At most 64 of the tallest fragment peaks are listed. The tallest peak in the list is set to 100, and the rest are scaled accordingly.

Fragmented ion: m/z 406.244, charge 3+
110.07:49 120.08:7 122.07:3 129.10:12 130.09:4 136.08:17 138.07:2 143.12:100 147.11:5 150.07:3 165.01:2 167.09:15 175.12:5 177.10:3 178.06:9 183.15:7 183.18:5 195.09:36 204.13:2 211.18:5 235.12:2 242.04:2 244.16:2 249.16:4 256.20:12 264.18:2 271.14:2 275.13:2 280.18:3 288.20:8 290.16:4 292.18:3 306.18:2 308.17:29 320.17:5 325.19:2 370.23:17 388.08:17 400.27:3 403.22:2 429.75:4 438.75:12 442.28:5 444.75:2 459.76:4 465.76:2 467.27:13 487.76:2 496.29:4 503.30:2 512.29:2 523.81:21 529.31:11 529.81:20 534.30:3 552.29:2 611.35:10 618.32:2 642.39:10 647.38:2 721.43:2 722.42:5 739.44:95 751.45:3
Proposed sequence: (+57.02)-ILGHPIERPK (prob. 0.90)
Modifications: carbamidomethylation on the N-terminus | Molecular formula: C55H93N17O14 | Theoretical neutral mass: 1215.7088 Da | Share of listed intensity explained: 72% | Bonds covered: 9 of 9 | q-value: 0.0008 | Species: Dictyostelium discoideum | Precursor neutral mass: 1215.710 Da | Order taken from the database: none
Fragment ions:
mz,ion
110.07,imm H
129.10,y(1)-H2O
130.09,y(1)-NH3
143.12,a(1)
147.11,y(1)
167.09,int(GH-CO)
195.09,int(GH)
235.12,int(HP)
244.16,y(2)
256.20,a(2)
308.17,int(LGH)
370.23,y(6) 2+
400.27,y(3)
429.75,y(7)-H2O 2+
438.75,y(7) 2+
467.27,y(8) 2+
496.29,int(PIER)
512.29,y(4)-NH3
523.81,y(9) 2+
529.31,y(4)
642.39,y(5)
721.43,y(6)-H2O
722.42,y(6)-NH3
739.44,y(6)

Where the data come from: The study's record names Dictyostelium discoideum and Salmonella enterica subsp. enterica serovar Typhimurium str. 14028S. The sample: fraction: gel slice 6. Protein cleavage by trypsin. Instrument used: Q Exactive. Fragmentation used: HCD.